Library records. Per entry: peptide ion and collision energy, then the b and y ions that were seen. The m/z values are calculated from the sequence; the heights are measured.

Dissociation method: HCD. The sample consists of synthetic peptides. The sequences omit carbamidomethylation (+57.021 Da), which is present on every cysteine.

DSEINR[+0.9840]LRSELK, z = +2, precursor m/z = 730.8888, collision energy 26
m/z 147.113 intensiteit 310 <y1>
m/z 260.197 intensiteit 620 <y2>
m/z 332.109 intensiteit 70 <b3>
m/z 389.239 intensiteit 50 <y3>
m/z 445.193 intensiteit 40 <b4>
m/z 476.271 intensiteit 580 <y4>
m/z 493.257 intensiteit 30 <b8(2+)>
m/z 508.796 intensiteit 20 <y8(2+)>
m/z 565.338 intensiteit 110 <y9(2+)>
m/z 601.294 intensiteit 60 <b10(2+)>
m/z 629.859 intensiteit 30 <y10(2+)>
m/z 657.836 intensiteit 50 <b11(2+)>
m/z 673.375 intensiteit 1000 <y11(2+)>
m/z 829.405 intensiteit 20 <b7>
m/z 902.542 intensiteit 20 <y7>
m/z 985.506 intensiteit 190 <b8>
m/z 1016.585 intensiteit 30 <y8>
m/z 1072.538 intensiteit 50 <b9>
m/z 1201.581 intensiteit 460 <b10>
m/z 1314.665 intensiteit 260 <b11>

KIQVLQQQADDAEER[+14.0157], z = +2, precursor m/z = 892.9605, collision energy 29
m/z 189.135 intensiteit 210 <y1>
m/z 318.177 intensiteit 340 <y2>
m/z 370.245 intensiteit 200 <b3>
m/z 469.313 intensiteit 300 <b4>
m/z 518.257 intensiteit 360 <y4>
m/z 582.397 intensiteit 410 <b5>
m/z 633.284 intensiteit 270 <y5>
m/z 658.807 intensiteit 70 <y11(2+)>
m/z 710.456 intensiteit 240 <b6>
m/z 748.311 intensiteit 180 <y6>
m/z 772.371 intensiteit 160 <y13(2+)>
m/z 819.348 intensiteit 420 <y7>
m/z 828.913 intensiteit 80 <y14(2+)>
m/z 838.515 intensiteit 160 <b7>
m/z 947.406 intensiteit 450 <y8>
m/z 966.573 intensiteit 70 <b8>
m/z 1037.610 intensiteit 70 <b9>
m/z 1075.465 intensiteit 670 <y9>
m/z 1152.637 intensiteit 150 <b10>
m/z 1203.524 intensiteit 990 <y10>
m/z 1267.664 intensiteit 180 <b11>
m/z 1316.608 intensiteit 1000 <y11>
m/z 1415.676 intensiteit 450 <y12>
m/z 1467.744 intensiteit 140 <b13>
m/z 1543.735 intensiteit 80 <y13>

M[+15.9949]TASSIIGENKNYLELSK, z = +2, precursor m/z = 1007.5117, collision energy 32
m/z 147.113 intensiteit 75 <y1>
m/z 234.145 intensiteit 492 <y2>
m/z 249.090 intensiteit 776 <b2>
m/z 320.127 intensiteit 284 <b3>
m/z 347.229 intensiteit 313 <y3>
m/z 407.159 intensiteit 224 <b4>
m/z 476.271 intensiteit 224 <y4>
m/z 589.356 intensiteit 119 <y5>
m/z 607.276 intensiteit 75 <b6>
m/z 752.419 intensiteit 75 <y6>
m/z 804.436 intensiteit 60 <y14(2+)>
m/z 847.952 intensiteit 134 <y15(2+)>
m/z 866.462 intensiteit 164 <y7>
m/z 883.470 intensiteit 149 <y16(2+)>
m/z 906.424 intensiteit 60 <b9>
m/z 994.557 intensiteit 75 <y8>
m/z 1108.600 intensiteit 269 <y9>
m/z 1237.642 intensiteit 90 <y10>
m/z 1294.664 intensiteit 1000 <y11>
m/z 1407.748 intensiteit 746 <y12>
m/z 1607.864 intensiteit 60 <y14>

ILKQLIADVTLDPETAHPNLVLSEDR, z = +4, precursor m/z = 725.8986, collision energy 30
m/z 175.119 intensiteit 50 <y1>
m/z 227.175 intensiteit 40 <b2>
m/z 290.146 intensiteit 30 <y2>
m/z 448.284 intensiteit 90 <b8(2+)>
m/z 483.329 intensiteit 50 <b4>
m/z 497.818 intensiteit 20 <b9(2+)>
m/z 506.221 intensiteit 40 <y4>
m/z 521.780 intensiteit 20 <y9(2+)>
m/z 526.602 intensiteit 90 <y14(3+)>
m/z 548.342 intensiteit 30 <b10(2+)>
m/z 590.309 intensiteit 50 <y10(2+)>
m/z 596.413 intensiteit 70 <b5>
m/z 619.305 intensiteit 60 <y5>
m/z 625.828 intensiteit 30 <y11(2+)>
m/z 676.352 intensiteit 100 <y12(2+)>
m/z 709.497 intensiteit 80 <b6>
m/z 718.373 intensiteit 30 <y6>
m/z 740.873 intensiteit 40 <y13(2+)>
m/z 780.534 intensiteit 40 <b7>
m/z 789.400 intensiteit 1000 <y14(2+)>
m/z 831.457 intensiteit 20 <y7>
m/z 846.913 intensiteit 380 <y15(2+)>
m/z 892.140 intensiteit 20 <y24(3+)>
m/z 895.561 intensiteit 130 <b8>
m/z 903.455 intensiteit 180 <y16(2+)>
m/z 945.500 intensiteit 20 <y8>
m/z 953.979 intensiteit 190 <y17(2+)>
m/z 994.630 intensiteit 50 <b9>
m/z 1003.513 intensiteit 30 <y18(2+)>
m/z 1042.553 intensiteit 350 <y9>
m/z 1061.027 intensiteit 20 <y19(2+)>
m/z 1095.677 intensiteit 50 <b10>
m/z 1179.612 intensiteit 70 <y10>
m/z 1250.649 intensiteit 20 <y11>

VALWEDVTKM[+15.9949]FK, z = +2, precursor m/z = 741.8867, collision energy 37
m/z 147.113 intensiteit 150 <y1>
m/z 171.113 intensiteit 1000 <b2>
m/z 284.197 intensiteit 280 <b3>
m/z 294.181 intensiteit 160 <y2>
m/z 441.217 intensiteit 370 <y3>
m/z 442.731 intensiteit 20 <y7(2+)>
m/z 470.276 intensiteit 100 <b4>
m/z 507.252 intensiteit 40 <y8(2+)>
m/z 569.312 intensiteit 170 <y4>
m/z 599.319 intensiteit 60 <b5>
m/z 600.292 intensiteit 140 <y9(2+)>
m/z 656.834 intensiteit 60 <y10(2+)>
m/z 670.359 intensiteit 220 <y5>
m/z 692.352 intensiteit 30 <y11(2+)>
m/z 714.346 intensiteit 40 <b6>
m/z 769.428 intensiteit 160 <y6>
m/z 813.414 intensiteit 10 <b7>
m/z 884.455 intensiteit 280 <y7>
m/z 1013.497 intensiteit 300 <y8>
m/z 1199.577 intensiteit 150 <y9>
m/z 1312.661 intensiteit 30 <y10>

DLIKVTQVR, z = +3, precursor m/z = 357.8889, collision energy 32
m/z 175.119 intensiteit 1000 <y1>
m/z 274.187 intensiteit 160 <y2>
m/z 365.732 intensiteit 90 <y6(2+)>
m/z 402.246 intensiteit 870 <y3>
m/z 422.274 intensiteit 100 <y7(2+)>
m/z 503.294 intensiteit 460 <y4>
m/z 602.362 intensiteit 810 <y5>
m/z 730.457 intensiteit 170 <y6>

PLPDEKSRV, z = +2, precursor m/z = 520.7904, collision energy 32
m/z 118.086 intensiteit 20 <y1>
m/z 211.144 intensiteit 160 <b2>
m/z 309.682 intensiteit 30 <y5(2+)>
m/z 361.219 intensiteit 30 <y3>
m/z 367.196 intensiteit 50 <y6(2+)>
m/z 415.722 intensiteit 840 <y7(2+)>
m/z 472.264 intensiteit 90 <y8(2+)>
m/z 489.314 intensiteit 60 <y4>
m/z 618.357 intensiteit 190 <y5>
m/z 733.384 intensiteit 130 <y6>
m/z 830.437 intensiteit 1000 <y7>
m/z 943.521 intensiteit 30 <y8>

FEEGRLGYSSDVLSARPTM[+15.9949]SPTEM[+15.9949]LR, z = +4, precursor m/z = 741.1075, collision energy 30
m/z 175.119 intensiteit 40 <y1>
m/z 277.118 intensiteit 410 <b2>
m/z 381.694 intensiteit 70 <y6(2+)>
m/z 406.161 intensiteit 40 <b3>
m/z 425.210 intensiteit 10 <y7(2+)>
m/z 435.238 intensiteit 10 <y3>
m/z 476.730 intensiteit 10 <b8(2+)>
m/z 520.246 intensiteit 40 <b9(2+)>
m/z 564.281 intensiteit 10 <y4>
m/z 597.778 intensiteit 20 <y10(2+)>
m/z 619.283 intensiteit 50 <b5>
m/z 621.275 intensiteit 330 <b11(2+)>
m/z 665.329 intensiteit 40 <y5>
m/z 670.810 intensiteit 50 <b12(2+)>
m/z 675.829 intensiteit 40 <y11(2+)>
m/z 711.347 intensiteit 230 <y12(2+)>
m/z 727.352 intensiteit 10 <b13(2+)>
m/z 732.367 intensiteit 90 <b6>
m/z 754.863 intensiteit 980 <y13(2+)>
m/z 762.381 intensiteit 90 <y6>
m/z 789.389 intensiteit 110 <b7>
m/z 811.405 intensiteit 1000 <y14(2+)>
m/z 849.413 intensiteit 40 <y7>
m/z 852.756 intensiteit 130 <y23(3+)>
m/z 860.940 intensiteit 170 <y15(2+)>
m/z 884.437 intensiteit 30 <b16(2+)>
m/z 895.771 intensiteit 470 <y24(3+)>
m/z 918.453 intensiteit 170 <y16(2+)>
m/z 938.785 intensiteit 170 <y25(3+)>
m/z 952.452 intensiteit 120 <b8>
m/z 961.969 intensiteit 90 <y17(2+)>
m/z 1005.485 intensiteit 40 <y18(2+)>
m/z 1039.484 intensiteit 60 <b9>
m/z 1126.516 intensiteit 30 <b10>
m/z 1194.549 intensiteit 30 <y10>
m/z 1241.543 intensiteit 330 <b11>
m/z 1340.612 intensiteit 110 <b12>

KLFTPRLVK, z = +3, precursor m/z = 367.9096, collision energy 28
m/z 147.113 intensiteit 240 <y1>
m/z 242.186 intensiteit 40 <b2>
m/z 246.181 intensiteit 40 <y2>
m/z 306.713 intensiteit 170 <y5(2+)>
m/z 357.237 intensiteit 180 <y6(2+)>
m/z 359.265 intensiteit 20 <y3>
m/z 372.232 intensiteit 100 <b6(2+)>
m/z 389.255 intensiteit 20 <b3>
m/z 428.774 intensiteit 50 <b7(2+)>
m/z 430.771 intensiteit 430 <y7(2+)>
m/z 478.308 intensiteit 200 <b8(2+)>
m/z 487.313 intensiteit 470 <y8(2+)>
m/z 515.366 intensiteit 30 <y4>
m/z 612.419 intensiteit 1000 <y5>
m/z 713.467 intensiteit 720 <y6>
m/z 856.540 intensiteit 20 <b7>
m/z 860.535 intensiteit 300 <y7>

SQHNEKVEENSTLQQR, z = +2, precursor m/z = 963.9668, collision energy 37
m/z 175.119 intensiteit 310 <y1>
m/z 353.157 intensiteit 450 <b3>
m/z 467.200 intensiteit 270 <b4>
m/z 596.242 intensiteit 320 <b5>
m/z 645.368 intensiteit 130 <y5>
m/z 732.400 intensiteit 150 <y6>
m/z 846.443 intensiteit 390 <y7>
m/z 856.422 intensiteit 390 <y14(2+)>
m/z 975.485 intensiteit 440 <y8>
m/z 1104.528 intensiteit 1000 <y9>
m/z 1203.596 intensiteit 930 <y10>
m/z 1331.691 intensiteit 620 <y11>
m/z 1460.734 intensiteit 390 <y12>
m/z 1574.777 intensiteit 380 <y13>